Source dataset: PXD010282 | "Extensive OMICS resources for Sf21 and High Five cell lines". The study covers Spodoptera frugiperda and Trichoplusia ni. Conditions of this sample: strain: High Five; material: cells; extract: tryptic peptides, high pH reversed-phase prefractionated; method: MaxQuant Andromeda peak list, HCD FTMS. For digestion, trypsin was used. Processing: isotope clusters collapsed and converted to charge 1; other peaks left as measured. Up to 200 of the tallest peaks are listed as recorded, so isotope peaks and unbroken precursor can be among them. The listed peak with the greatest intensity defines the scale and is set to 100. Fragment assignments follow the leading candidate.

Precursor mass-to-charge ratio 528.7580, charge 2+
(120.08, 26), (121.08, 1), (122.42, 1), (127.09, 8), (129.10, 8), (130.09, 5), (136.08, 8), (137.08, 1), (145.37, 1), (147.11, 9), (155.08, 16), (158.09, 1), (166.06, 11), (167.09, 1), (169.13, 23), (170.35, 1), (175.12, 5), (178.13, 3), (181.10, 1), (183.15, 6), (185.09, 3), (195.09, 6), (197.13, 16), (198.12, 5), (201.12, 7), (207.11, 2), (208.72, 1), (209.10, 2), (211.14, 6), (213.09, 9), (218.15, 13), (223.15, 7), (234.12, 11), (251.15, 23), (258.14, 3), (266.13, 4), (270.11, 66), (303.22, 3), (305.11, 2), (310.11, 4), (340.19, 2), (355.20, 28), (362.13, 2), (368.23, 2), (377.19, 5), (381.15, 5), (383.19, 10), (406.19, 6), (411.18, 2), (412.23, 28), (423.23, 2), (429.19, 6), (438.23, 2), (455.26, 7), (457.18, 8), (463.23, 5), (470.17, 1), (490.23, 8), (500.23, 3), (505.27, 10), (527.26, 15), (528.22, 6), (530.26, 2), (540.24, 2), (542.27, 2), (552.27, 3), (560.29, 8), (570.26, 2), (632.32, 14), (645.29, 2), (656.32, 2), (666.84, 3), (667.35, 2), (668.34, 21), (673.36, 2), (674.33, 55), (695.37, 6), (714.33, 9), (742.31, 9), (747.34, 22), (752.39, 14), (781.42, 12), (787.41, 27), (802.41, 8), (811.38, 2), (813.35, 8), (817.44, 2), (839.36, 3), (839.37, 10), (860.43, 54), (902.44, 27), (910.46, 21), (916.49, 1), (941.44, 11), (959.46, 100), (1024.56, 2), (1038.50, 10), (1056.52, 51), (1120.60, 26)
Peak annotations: 147.11 (y(1) +K); 218.15 (y(2) +A); 412.23 (y(4) +GH); 674.33 (y(6) +FD); 787.41 (y(7) +I); 902.44 (y(8) +D); 959.46 (y(9) +G); 155.08 (b(2) +PG); 270.11 (b(3) +D); 383.19 (b(4) +I); 645.29 (b(6) +FD); 839.37 (b(8) +GH); 129.10 (y(1)-18); 130.09 (y(1)-17); 201.12 (y(2)-17); 656.32 (y(6)-18); 941.44 (y(9)-18); 127.09 (a(2)); 355.20 (a(4)); 811.38 (a(8)); 1056.52 (parent); 167.09 (GH-28 internal); 195.09 (GH internal); 209.10 (HA internal); 266.13 (GHA internal); 310.11 (DGH internal); 381.15 (DGHA internal); 457.18 (FDGH internal); 120.08 (imm F); 121.08 (imm F iso1)
Suggested sequence: PGDIFDGHAK
Match confidence: almost certain
Calculated monoisotopic mass: 1055.5036 Da; Error: -2.0 ppm; Intensity explained: 52%; Bonds covered: 7 of 9; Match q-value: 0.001; Source protein: Glucose-6-phosphate 1-dehydrogenase (LOC113501060, A0A7E5WBQ7); Protein positions: 356-365; Precursor neutral mass: 1055.501 Da